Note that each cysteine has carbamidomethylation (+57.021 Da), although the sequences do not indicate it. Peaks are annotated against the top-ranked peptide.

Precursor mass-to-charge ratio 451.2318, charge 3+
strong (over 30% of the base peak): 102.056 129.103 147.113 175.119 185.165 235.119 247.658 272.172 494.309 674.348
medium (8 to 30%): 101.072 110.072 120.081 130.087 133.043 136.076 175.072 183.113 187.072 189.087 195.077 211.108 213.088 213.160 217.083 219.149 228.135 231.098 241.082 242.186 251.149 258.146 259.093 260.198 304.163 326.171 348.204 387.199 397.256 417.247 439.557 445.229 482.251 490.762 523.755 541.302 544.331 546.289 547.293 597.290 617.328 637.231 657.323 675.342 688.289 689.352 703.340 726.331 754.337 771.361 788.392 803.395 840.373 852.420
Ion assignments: a1 102.056, imm(H) 110.072, y1-H2O 129.103, y1-NH3 130.087, y1 147.113, a2 231.098, b2-H2O 241.082, y2-H2O 242.186, y4²⁺ 247.658, b2 259.093, y2 260.198, PHL internal 348.204, y3 397.256, precursor-H2O³⁺ 445.229, y8-NH3²⁺ 482.251, y8²⁺ 490.762, y4 494.309, b5-H2O 597.290, b6-H2O 726.331, b7-H2O 840.373, y7 852.420
Sequence: EEIKDENPHLK
Reliability: 0.99
Modifications: none
Monoisotopic mass: 1350.6779 Da
Mass error: -3.2 ppm
Matched intensity: 45%
Cleavages seen: 7 of 10
Protein's organism: Gallus gallus

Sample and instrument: The peptides come from proteins digested with trypsin. Acquired on Q Exactive with HCD.